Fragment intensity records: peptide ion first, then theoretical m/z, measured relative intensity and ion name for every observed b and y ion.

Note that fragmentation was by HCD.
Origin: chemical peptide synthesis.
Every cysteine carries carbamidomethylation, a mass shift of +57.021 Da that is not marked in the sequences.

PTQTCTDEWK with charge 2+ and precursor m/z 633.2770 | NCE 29
939.3876[999] "y7"
1168.4939[761] "y9"
1067.4463[667] "y8"
333.1921[501] "y2"
199.1077[501] "b2"
838.3400[410] "y6"
147.1128[242] "y1"
678.3093[218] "y5"
327.1663[182] "b3"
462.2347[167] "y3"
933.3618[156] "b8"
804.3193[139] "b7"
577.2617[114] "y4"
428.2140[104] "b4"
584.7506[102] "y9^2"
534.2267[84] "y8^2"
588.2446[43] "b5"
1119.4412[38] "b9"
419.6736[27] "y6^2"
689.2923[13] "b6"

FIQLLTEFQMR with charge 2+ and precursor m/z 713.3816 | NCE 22
811.3767[999] "y6"
389.2183[611] "b3"
924.4608[581] "y7"
583.3054[450] "y9^2"
1037.5448[433] "y8"
502.3024[416] "b4"
615.3865[336] "b5"
710.3290[300] "y5"
1165.6034[254] "y9"
581.2864[246] "y4"
261.1598[201] "b2"
434.2180[108] "y3"
716.4341[97] "b6"
306.1594[88] "y2"
175.1190[61] "y1"
845.4767[37] "b7"
639.8474[34] "y10^2"
992.5452[31] "b8"
1120.6038[25] "b9"
1251.6442[12] "b10"
462.7340[11] "y7^2"

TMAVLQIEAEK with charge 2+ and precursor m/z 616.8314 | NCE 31
1000.5673[999] "y9"
233.0954[781] "b2"
830.4618[681] "y7"
304.1326[660] "b3"
929.5302[481] "y8"
717.3777[312] "y6"
589.3192[267] "y5"
476.2351[224] "y4"
347.1925[150] "y3"
147.1128[129] "y1"
403.2010[115] "b4"
276.1554[37] "y2"